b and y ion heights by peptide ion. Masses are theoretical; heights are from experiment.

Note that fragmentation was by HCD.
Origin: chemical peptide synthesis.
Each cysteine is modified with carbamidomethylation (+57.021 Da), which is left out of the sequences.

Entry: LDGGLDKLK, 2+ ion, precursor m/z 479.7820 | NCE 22
147.113 144 y1
229.118 595 b2
260.197 43 y2
286.140 66 b3
337.216 8 y6++
343.161 74 b4
365.727 879 y7++
388.292 157 y3
423.240 514 y8++
456.245 29 b5
503.319 134 y4
571.272 101 b6
616.403 61 y5
673.424 90 y6
699.367 55 b7
730.446 999 y7
812.451 149 b8
845.473 472 y8

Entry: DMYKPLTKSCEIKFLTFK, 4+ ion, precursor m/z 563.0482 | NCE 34
147.113 971 y1
247.075 237 b2
294.181 256 y2
392.242 110 y6++
395.229 309 y3
410.138 50 b3
448.784 63 y7++
508.313 190 y4
571.320 460 y14+++
593.320 111 y9++
614.018 222 y15+++
636.836 262 y10++
655.381 343 y5
668.373 137 y16+++
700.884 308 y11++
748.370 96 b6
751.408 386 y12++
783.476 204 y6
807.950 153 y13++
856.476 999 y14++

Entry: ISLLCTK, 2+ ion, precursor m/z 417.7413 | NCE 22
147.113 17 y1
201.123 400 b2
248.160 25 y2
314.207 31 b3
317.683 67 y5++
361.199 18 y6++
408.191 119 y3
427.292 8 b4
521.275 272 y4
587.322 2 b5
634.359 747 y5
688.370 2 b6
721.391 999 y6

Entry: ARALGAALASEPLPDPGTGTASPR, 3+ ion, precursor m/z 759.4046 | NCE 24
175.119 12 y1
272.172 29 y2
306.185 20 b7++
359.204 24 y3
362.727 111 b8++
398.245 180 b9++
412.267 13 b4
422.220 424 y9++
430.241 25 y4
441.761 65 b10++
479.733 32 y10++
506.283 62 b11++
528.259 999 y11++
531.289 27 y5
540.325 28 b6
554.809 228 b12++
584.801 29 y12++
588.310 50 y6
611.351 187 b13++
611.362 187 b7
633.328 522 y13++
659.878 16 b14++
689.358 25 y7
697.849 33 y14++
717.391 14 b15++
724.446 153 b8
746.379 42 y8
794.428 19 b17++
795.484 209 b9
843.432 490 y9
882.516 78 b10
904.463 19 y19++
958.459 55 y10
1011.558 634 b11
1055.512 707 y11
1168.596 47 y12
1221.695 352 b13
1265.648 300 y13
1433.775 32 b15
1481.723 20 y15

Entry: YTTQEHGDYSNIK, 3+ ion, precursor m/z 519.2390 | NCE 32
147.113 265 y1
260.197 120 y2
265.118 171 b2
374.240 40 y3
461.272 69 y4
467.225 225 y8++
531.746 108 y9++
595.775 125 y10++
624.335 164 y5
646.299 999 y11++
696.823 857 y12++
739.362 70 y6
796.384 362 y7
932.374 14 b8
933.442 265 y8
1062.485 163 y9
1190.544 23 y10

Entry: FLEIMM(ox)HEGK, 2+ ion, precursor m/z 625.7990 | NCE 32
147.113 133 y1
204.134 207 y2
261.160 999 b2
333.177 130 y3
374.659 59 y6++
390.202 509 b3
431.202 91 y7++
470.236 354 y4
495.723 164 y8++
503.286 60 b4
552.265 258 y9++
617.271 248 y5
748.312 639 y6
781.362 46 b6
861.396 598 y7
918.421 16 b7
990.438 971 y8
1047.464 17 b8
1103.522 112 y9

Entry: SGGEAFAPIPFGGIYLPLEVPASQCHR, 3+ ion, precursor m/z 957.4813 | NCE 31
145.061 19 b2
175.119 76 y1
202.082 57 b3
312.178 31 y2
331.125 124 b4
344.153 12 y5++
402.162 228 b5
428.198 203 y7++
477.732 37 y8++
542.254 14 y9++
549.230 182 b6
600.267 28 y4
620.267 265 b7
647.322 146 y11++
687.299 52 y5
703.864 34 y12++
717.320 40 b8
758.336 35 y6
785.396 21 y13++
830.404 118 b9
855.389 999 y7
870.448 16 y15++
898.959 37 y16++
954.457 196 y8
1021.020 623 y18++
1074.526 19 b11
1077.562 27 y19++
1083.500 104 y9
1126.088 345 y20++
1161.607 146 y21++
1188.568 47 b13
1196.584 46 y10
1235.141 43 y22++
1270.660 15 y23++
1293.637 976 y11
1301.652 54 b14
1406.721 134 y12
1464.716 42 b15
1569.784 123 y13
1577.800 54 b16
1739.890 18 y15
1796.911 21 y16

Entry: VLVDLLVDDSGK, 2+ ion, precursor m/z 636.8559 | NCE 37
147.113 353 y1
204.134 180 y2
213.160 999 b2
291.166 345 y3
406.193 308 y4
427.255 92 b4
521.220 497 y5
540.339 54 b5
620.289 587 y6
733.373 349 y7
846.457 247 y8
961.484 349 y9
1060.552 321 y10
1173.636 42 y11

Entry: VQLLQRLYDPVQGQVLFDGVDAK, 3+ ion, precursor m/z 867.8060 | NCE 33
147.113 171 y1
218.150 240 y2
228.134 706 b2
333.177 256 y3
341.218 250 b3
432.245 48 y4
489.267 428 y5
565.322 157 b9++
604.294 316 y6
613.848 85 b10++
727.412 59 b12++
736.891 61 y14++
738.462 104 b6
751.362 501 y7
755.922 74 b13++
794.404 61 y15++
851.546 84 b7
864.446 698 y8
869.486 51 b15++
963.515 338 y9
1010.529 80 y18++
1014.609 276 b8
1074.558 107 y19++
1091.573 80 y10
1129.636 999 b9
1148.595 430 y11
1187.642 128 y21++
1226.689 116 b10
1325.758 329 b11
1472.774 72 y14
1510.838 64 b13

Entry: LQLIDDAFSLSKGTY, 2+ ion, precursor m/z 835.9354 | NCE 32
182.081 47 y1
242.150 999 b2
283.129 26 y2
340.150 3 y3
355.234 446 b3
468.245 159 y4
468.318 22 b4
555.277 206 y5
583.345 15 b5
668.361 66 y6
698.372 8 b6
755.393 138 y7
769.409 7 b7
902.462 88 y8
916.477 6 b8
973.499 63 y9
1003.509 6 b9
1088.526 53 y10
1203.553 170 y11
1316.637 107 y12
1388.742 7 b13
1429.721 120 y13
1489.790 2 b14